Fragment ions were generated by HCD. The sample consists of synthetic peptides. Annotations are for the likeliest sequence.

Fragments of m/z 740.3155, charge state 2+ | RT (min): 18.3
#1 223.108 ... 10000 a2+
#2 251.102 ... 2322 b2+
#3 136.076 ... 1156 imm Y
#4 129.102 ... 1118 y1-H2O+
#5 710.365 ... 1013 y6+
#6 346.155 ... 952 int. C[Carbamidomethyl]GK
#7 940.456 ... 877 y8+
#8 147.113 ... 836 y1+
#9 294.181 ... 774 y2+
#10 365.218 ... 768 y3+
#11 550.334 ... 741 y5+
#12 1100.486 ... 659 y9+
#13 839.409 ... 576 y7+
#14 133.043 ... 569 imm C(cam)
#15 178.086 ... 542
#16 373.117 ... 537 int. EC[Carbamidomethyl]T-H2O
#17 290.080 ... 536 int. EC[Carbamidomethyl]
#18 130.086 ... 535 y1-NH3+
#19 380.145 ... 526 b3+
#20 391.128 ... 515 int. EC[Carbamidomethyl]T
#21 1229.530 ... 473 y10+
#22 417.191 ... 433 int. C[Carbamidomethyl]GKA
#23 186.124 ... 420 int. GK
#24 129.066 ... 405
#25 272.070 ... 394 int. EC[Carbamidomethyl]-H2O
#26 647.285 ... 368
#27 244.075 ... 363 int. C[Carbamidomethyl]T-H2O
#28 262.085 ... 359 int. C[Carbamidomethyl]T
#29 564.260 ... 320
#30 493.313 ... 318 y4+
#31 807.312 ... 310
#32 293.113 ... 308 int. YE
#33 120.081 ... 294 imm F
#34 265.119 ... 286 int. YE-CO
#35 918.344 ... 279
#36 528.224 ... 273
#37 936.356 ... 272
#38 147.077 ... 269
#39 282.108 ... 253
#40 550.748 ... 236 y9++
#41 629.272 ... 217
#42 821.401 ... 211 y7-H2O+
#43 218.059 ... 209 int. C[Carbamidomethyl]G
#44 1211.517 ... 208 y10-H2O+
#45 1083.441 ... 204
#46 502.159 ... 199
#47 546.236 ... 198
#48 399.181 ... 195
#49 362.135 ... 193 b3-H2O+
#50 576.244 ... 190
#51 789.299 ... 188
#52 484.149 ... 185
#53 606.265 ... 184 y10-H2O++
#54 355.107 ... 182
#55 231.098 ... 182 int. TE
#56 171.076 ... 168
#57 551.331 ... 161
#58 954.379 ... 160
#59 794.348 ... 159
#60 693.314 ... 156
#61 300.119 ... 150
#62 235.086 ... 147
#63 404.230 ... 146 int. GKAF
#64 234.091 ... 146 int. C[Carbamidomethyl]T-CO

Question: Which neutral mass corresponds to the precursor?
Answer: 1478.616 Da. Working: subtract the proton mass 1.00728 from the m/z, then multiply by 2.

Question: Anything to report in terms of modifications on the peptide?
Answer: Yes. Modification entry: carbamidomethylation on C4 and carbamidomethylation on C7.

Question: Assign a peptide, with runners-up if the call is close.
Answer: {"SYEC[Carbamidomethyl]TEC[Carbamidomethyl]GKAFK": 0.99}

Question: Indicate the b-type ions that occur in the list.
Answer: b2 and b3.

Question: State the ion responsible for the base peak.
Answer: m/z 223.108 corresponds to a2+, i.e. the first 2 residues (SY), charge 1+, minus CO.